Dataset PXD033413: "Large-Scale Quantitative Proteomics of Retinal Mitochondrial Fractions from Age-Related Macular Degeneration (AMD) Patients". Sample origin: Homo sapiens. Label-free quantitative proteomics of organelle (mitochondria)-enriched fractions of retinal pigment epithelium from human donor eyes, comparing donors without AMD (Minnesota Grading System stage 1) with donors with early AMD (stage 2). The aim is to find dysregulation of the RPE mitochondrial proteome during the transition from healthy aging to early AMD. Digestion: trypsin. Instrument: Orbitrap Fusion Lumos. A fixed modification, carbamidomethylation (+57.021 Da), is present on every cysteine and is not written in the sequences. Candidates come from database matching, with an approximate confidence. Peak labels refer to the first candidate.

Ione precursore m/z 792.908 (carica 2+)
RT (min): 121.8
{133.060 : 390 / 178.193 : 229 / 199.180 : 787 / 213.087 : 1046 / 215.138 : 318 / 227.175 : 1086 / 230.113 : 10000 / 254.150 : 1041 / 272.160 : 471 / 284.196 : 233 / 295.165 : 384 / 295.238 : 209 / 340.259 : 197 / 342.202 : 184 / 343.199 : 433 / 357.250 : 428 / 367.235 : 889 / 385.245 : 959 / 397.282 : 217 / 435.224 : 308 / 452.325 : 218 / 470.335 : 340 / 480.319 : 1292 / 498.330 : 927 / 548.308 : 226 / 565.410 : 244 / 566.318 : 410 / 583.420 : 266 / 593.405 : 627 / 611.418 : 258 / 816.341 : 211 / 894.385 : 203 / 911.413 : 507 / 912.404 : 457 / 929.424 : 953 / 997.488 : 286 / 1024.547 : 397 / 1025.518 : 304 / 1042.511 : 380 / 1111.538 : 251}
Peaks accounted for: y1 +N at 133.060, y2 +P at 230.113, y3 +L at 343.199, b2 +IL at 227.175, b3 +D at 342.202, b9 at 929.424, b10 +L at 1042.511, y2-NH3 at 213.087, b9-H2O at 911.413, b9-NH3 at 912.404, a2 at 199.180, internal GLL at 284.196
Leading candidate: ILDTADENGLLSLPN - 99%
Mods: none; Intensity explained: 58%; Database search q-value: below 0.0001; Protein's organism: Homo sapiens; Observed mass: 1583.801 Da; Order taken from the database: T4-G9, L11-S12